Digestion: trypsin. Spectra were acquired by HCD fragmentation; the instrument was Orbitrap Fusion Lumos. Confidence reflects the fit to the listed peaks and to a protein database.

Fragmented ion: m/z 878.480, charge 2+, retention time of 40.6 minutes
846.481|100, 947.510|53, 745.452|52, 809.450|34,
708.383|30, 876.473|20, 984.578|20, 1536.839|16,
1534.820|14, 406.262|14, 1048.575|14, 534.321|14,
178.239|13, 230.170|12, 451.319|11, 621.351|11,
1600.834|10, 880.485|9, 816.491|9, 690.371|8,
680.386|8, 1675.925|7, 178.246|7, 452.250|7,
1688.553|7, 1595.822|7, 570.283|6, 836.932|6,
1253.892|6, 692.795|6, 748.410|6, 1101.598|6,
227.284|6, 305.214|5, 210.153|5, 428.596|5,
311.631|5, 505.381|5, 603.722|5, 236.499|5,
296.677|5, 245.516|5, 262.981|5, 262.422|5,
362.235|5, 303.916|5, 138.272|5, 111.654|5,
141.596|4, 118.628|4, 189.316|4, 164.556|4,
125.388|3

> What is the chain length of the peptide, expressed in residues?
12 residues long.

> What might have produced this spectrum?
(tmtpro)-TQSSPAAPGGM(ox)K(tmtpro) (0.99)

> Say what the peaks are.
y1: 451.319
y5: 809.450
y6: 880.485
y8: 1048.575
b1: 406.262
b2: 534.321
b3: 621.351
b4: 708.383
b6: 876.473
b7: 947.510
y5-CH4SO: 745.452
y6-CH4SO: 816.491
y8-CH4SO: 984.578
b4-H2O: 690.371
a4: 680.386
p-CH4SO++: 846.481
tag ion: 305.214